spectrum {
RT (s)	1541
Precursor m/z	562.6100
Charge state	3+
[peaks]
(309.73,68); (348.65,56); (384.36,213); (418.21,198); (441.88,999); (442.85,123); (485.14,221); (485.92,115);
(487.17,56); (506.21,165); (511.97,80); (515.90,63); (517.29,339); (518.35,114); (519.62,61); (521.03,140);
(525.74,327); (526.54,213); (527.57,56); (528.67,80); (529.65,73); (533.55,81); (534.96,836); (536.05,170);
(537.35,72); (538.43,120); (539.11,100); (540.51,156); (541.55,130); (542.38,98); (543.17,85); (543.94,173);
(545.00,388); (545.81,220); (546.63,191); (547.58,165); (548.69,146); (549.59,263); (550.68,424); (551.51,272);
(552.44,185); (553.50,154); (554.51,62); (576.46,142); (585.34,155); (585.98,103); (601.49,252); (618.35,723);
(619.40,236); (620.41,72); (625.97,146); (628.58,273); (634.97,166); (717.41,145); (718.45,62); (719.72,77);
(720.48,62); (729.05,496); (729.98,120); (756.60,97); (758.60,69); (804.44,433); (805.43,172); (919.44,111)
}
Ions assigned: 418.21 is y3; 517.29 is y4; 618.35 is y5; 309.73 is y5²⁺; 717.41 is y6; 804.44 is y7; 919.44 is y8; 729.05 is y13²⁺; 348.65 is b6²⁺; 384.36 is b7²⁺; 441.88 is b8²⁺; 485.14 is b9²⁺; 534.96 is b10²⁺; 585.34 is b11²⁺; 634.97 is b12²⁺; 756.60 is b14²⁺; 525.74 is b10-H2O²⁺; 518.35 is y4 iso1; 619.40 is y5 iso1; 718.45 is y6 iso1; 805.43 is y7 iso1
Possible sequences:
1. TKAEHEADSVTVQDR (99%)
Mods: none | Molecular formula: C68H112N22O28 | Calculated mass: 1684.8016 Da | Error: +3.9 ppm | Share of listed intensity explained: 50% | Residues whose order the peaks leave open: T1-K2, A3-E6, Q13-D14

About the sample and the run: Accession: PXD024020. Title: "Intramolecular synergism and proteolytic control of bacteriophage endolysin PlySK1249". Species listed for the study: Streptococcus agalactiae FSL S3-026 and Streptococcus dysgalactiae subsp. equisimilis SK1249. The study examines how the multidomain architecture of the Streptococcus dysgalactiae phage endolysin PlySK1249 (amidase, LysM binding and CHAP endopeptidase domains) contributes to lysis and how host cell wall proteases cleave it. LC-MS/MS was used for three purposes: peptidoglycan digests from the full enzyme and truncated constructs, gel bands of proteolysed endolysin, and size-exclusion fractions of a cell wall protein extract, to identify the proteases. Peptidoglycan digests were filtered (5 kDa) and C18-desalted; gel bands and FASP-digested fractions were trypsin-digested. Nano-LC C18 reversed phase, data-dependent HCD on Q Exactive Plus or Orbitrap Fusion. The sample was digested using trypsin. Fragment masses are of low resolution, good to about 0.5 m/z.